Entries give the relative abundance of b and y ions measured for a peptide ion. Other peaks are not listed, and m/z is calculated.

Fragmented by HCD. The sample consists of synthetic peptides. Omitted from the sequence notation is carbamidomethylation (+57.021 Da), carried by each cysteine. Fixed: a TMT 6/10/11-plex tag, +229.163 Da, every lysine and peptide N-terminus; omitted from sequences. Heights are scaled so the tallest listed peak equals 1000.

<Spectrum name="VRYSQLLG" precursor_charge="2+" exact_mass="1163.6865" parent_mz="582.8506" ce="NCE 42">
<x>189.123 329.239 368.221 432.250 485.340 488.793 545.335 648.403 735.435 863.494 976.578</x>
<I>240 100 210 1000 50 410 120 10 180 400 90</I>
<assignment>"y2+" "b1+" "b4++" "b5++" "b2+" "b6++" "b7++" "b3+" "b4+" "b5+" "b6+"</assignment>
</Spectrum>

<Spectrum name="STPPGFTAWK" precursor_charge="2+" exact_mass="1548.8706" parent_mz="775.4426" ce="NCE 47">
<x>317.202 376.276 418.250 515.303 562.355 633.392 669.377 734.440 816.445 881.508 917.493 938.530 1035.583 1132.635</x>
<I>1000 590 460 10 410 170 60 120 40 40 20 50 70 30</I>
<assignment>"b1+" "y1+" "b2+" "b3+" "y2+" "y3+" "b5+" "y4+" "b6+" "y5+" "b7+" "y6+" "y7+" "y8+"</assignment>
</Spectrum>

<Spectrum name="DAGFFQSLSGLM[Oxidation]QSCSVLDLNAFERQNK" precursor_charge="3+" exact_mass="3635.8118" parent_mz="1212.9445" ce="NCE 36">
<x>345.197 376.276 387.743 416.234 473.256 490.319 618.377 620.324 674.880 732.394 767.393 788.936 895.451 962.001 982.483 1005.517 1050.589 1095.567 1121.626 1182.599 1235.669 1239.621 1348.753 1352.705 1463.780 1576.865</x>
<I>448 403 269 164 254 104 134 463 1000 119 358 119 492 90 373 119 119 343 149 224 119 418 313 254 164 104</I>
<assignment>"b1+" "y1+" "y4++" "b2+" "b3+" "y2+" "y3+" "b4+" "y9++" "y10++" "b5+" "y11++" "b6+" "y14++" "b7+" "y15++" "y6+" "b8+" "y7+" "b9+" "y8+" "b10+" "y9+" "b11+" "y10+" "y11+"</assignment>
</Spectrum>